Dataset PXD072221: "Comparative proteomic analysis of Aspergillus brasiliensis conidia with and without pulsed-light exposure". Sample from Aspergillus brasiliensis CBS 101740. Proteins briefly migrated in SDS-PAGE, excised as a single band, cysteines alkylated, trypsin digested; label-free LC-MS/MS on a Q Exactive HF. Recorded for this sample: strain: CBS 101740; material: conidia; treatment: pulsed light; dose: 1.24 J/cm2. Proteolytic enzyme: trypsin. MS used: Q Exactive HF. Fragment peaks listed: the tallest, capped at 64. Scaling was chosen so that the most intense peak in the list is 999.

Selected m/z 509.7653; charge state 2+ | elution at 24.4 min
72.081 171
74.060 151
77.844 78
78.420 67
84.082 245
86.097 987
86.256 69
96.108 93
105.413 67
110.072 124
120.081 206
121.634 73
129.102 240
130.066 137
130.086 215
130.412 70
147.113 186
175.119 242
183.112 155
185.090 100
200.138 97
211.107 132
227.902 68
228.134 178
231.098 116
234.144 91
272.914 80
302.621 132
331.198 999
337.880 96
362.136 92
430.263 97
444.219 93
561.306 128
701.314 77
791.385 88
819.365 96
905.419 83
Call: LNTEMVPSK - 99%
Mods: none | Molecular formula: C43H75N11O15S | Mass error: -0.4 ppm | Intensity explained: 67% | Bond coverage: 6 of 8 | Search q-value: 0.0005 | Source protein: Pyruvate kinase (ASPBRDRAFT_29814, A0A1L9UMT3) | Organism: Aspergillus brasiliensis | Neutral mass: 1017.516 Da | Order taken from the database: L1-N2, T3-E4
Peak assignments:
72.081 171 Imm-V
74.060 151 Imm-T
77.844 78 ?
78.420 67 ?
84.082 245 Imm-K-NH3
86.097 987 Imm-L/I
86.256 69 ?
96.108 93 ?
105.413 67 ?
110.072 124 ?
120.081 206 ?
121.634 73 ?
129.102 240 y1-H2O
130.066 137 ?
130.086 215 y1-NH3
130.412 70 ?
147.113 186 y1
175.119 242 ?
183.112 155 ?
185.090 100 internal-PS
200.138 97 a2
211.107 132 b2-NH3
227.902 68 ?
228.134 178 b2
231.098 116 internal-TE
234.144 91 y2
272.914 80 ?
302.621 132 ?
331.198 999 y3
337.880 96 ?
362.136 92 internal-TEM
430.263 97 y4
444.219 93 y8-H2O^2
561.306 128 y5
701.314 77 ?
791.385 88 ?
819.365 96 ?
905.419 83 ?